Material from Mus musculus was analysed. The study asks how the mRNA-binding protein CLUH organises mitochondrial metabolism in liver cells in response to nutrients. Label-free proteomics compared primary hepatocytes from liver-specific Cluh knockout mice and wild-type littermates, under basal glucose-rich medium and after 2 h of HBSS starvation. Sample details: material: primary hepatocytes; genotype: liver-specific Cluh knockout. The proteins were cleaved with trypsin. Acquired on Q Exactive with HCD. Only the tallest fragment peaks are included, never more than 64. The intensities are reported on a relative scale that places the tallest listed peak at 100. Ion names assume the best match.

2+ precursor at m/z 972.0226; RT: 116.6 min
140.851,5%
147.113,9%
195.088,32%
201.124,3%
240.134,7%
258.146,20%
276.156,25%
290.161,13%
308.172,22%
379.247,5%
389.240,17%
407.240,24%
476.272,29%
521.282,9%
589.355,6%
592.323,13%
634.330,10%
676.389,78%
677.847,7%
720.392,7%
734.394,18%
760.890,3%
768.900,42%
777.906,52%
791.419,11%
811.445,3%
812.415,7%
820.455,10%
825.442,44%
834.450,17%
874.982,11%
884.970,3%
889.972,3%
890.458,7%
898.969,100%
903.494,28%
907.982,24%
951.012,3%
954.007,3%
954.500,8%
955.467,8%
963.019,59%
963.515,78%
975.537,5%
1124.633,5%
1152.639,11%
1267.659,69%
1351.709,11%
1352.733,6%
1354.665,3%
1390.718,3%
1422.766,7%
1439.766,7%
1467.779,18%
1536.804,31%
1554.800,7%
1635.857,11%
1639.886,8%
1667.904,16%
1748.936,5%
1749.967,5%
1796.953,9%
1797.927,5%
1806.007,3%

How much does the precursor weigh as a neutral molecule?
Neutral mass: 1942.031 Da; formula: (m/z − 1.00728) × 2.

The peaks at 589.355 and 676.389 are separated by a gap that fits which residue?
The gap is 87.034, which matches serine (S), residue mass 87.032.

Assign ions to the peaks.
147.113 is y1+ +K | 276.156 is y2+ +E | 389.240 is y3+ +I | 476.272 is y4+ +S | 589.355 is y5+ +L | 676.389 is y6+ +S | 791.419 is y7+ +D | 975.537 is y9+ +AI | 1351.709 is y12+ +GYR | 1422.766 is y13+ +A | 1536.804 is y14+ +N | 768.900 is y14++ | 1635.857 is y15+ +V | 1748.936 is y16+ +L | 874.982 is y16++ | 1806.007 is y17+ +G | 903.494 is y17++ | 195.088 is b2+ +HG | 308.172 is b3+ +L | 407.240 is b4+ +V | 521.282 is b5+ +N | 592.323 is b6+ +A | 812.415 is b8+ +GY | 1152.639 is b11+ +RAI | 1267.659 is b12+ +D | 634.330 is b12++ | 677.847 is b13++ +S | 1467.779 is b14+ +L | 734.394 is b14++ | 1554.800 is b15+ +S | 777.906 is b15++ | 1667.904 is b16+ +I | 834.450 is b16++ | 1796.953 is b17+ +E | 898.969 is b17++ | 258.146 is y2-H2O+ | 290.161 is b3-H2O+ | 825.442 is b16-H2O++ | 889.972 is b17-H2O++ | 890.458 is b17-NH3++ | 379.247 is a4+ | 1124.633 is a11+ | 1639.886 is a16+ | 963.019 is precursor-H2O++ | 963.515 is precursor-NH3++ | 201.124 is int(SL)

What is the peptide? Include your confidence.
* HGLVNAGYRAIDSLSIEK | 99%

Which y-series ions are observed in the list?
y1, y2, y3, y4, y5, y6, y7, y9, y12, y13, y14, y15, y16 and y17.

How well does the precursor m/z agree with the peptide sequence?
The expected m/z is 972.0209, making the error +1.8 ppm.

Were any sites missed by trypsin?
1 skipped, after R9.